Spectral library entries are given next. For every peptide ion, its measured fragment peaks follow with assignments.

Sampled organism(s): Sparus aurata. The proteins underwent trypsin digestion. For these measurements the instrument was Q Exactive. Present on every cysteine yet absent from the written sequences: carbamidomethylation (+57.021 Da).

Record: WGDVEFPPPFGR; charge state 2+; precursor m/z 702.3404
97.623	8	?
100.507	8	?
110.559	10	?
120.081	14	F immonium
132.081	9	?
136.075	16	?
139.088	8	?
144.403	10	?
155.936	8	?
159.091	26	W immonium
163.773	9	?
164.285	8	?
172.357	8	?
175.118	8	y1
184.586	8	?
187.858	9	?
224.835	8	?
283.032	9	?
319.255	8	?
320.201	9	?
342.108	20	?
344.905	8	?
359.134	11	b3
400.129	10	?
442.241	13	?
476.259	10	y4
573.315	16	y5
670.367	100	y6
685.201	9	?
786.206	17	?
817.433	40	y7
872.063	10	?
946.473	25	y8
Confidence in the match: high

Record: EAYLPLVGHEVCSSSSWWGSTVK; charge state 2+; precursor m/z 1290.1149
199.644	16	?
201.087	52	b2
211.144	23	int LP
242.288	18	?
247.210	19	?
283.045	25	?
287.053	18	?
347.229	24	y3
364.149	85	b3
393.435	21	?
411.542	22	?
442.254	29	?
477.233	27	b4
491.283	44	y5
631.079	21	?
786.223	22	?
851.947	22	?
863.440	21	y7
1052.002	49	y19 2+
1052.505	100	y19 2+ isotope
1109.565	36	b10
1116.130	20	?
1127.483	22	?
1211.570	37	y11
1281.108	59	parent-H2O 2+
1333.125	21	?
1371.595	34	y12
1372.604	36	y12 isotope
1470.667	31	y13
1471.673	35	y13 isotope
1600.706	25	?
1736.764	32	y15
1793.794	86	y16
2103.003	53	y19
Confidence in the match: high

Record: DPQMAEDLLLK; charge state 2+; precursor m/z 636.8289
89.072	25	?
98.860	28	?
101.071	100	Q immonium
104.944	24	?
107.932	27	?
110.562	22	?
110.750	22	?
117.682	25	?
120.081	47	?
129.066	34	?
129.102	57	y1-H2O
130.086	44	y1-NH3
131.413	27	?
136.076	39	?
142.375	22	?
143.380	27	?
146.207	29	?
147.113	75	y1
158.894	22	?
159.091	63	?
185.092	60	a2
196.552	24	?
197.128	55	?
199.180	33	?
213.087	59	b2
215.138	81	?
225.123	35	?
242.854	28	?
261.745	24	?
304.077	24	?
315.746	24	?
316.115	32	?
326.171	30	?
335.924	24	?
373.281	29	y3
390.116	26	?
408.203	31	?
437.201	46	?
448.504	26	?
496.118	26	?
503.802	31	?
589.317	43	?
597.810	28	?
612.344	32	?
625.570	30	?
632.154	28	?
683.334	31	?
688.387	59	?
711.412	58	?
730.429	34	y6
735.227	36	?
801.469	79	y7
932.507	38	y8
961.673	29	?
1027.866	33	?
1279.278	28	?
Confidence in the match: high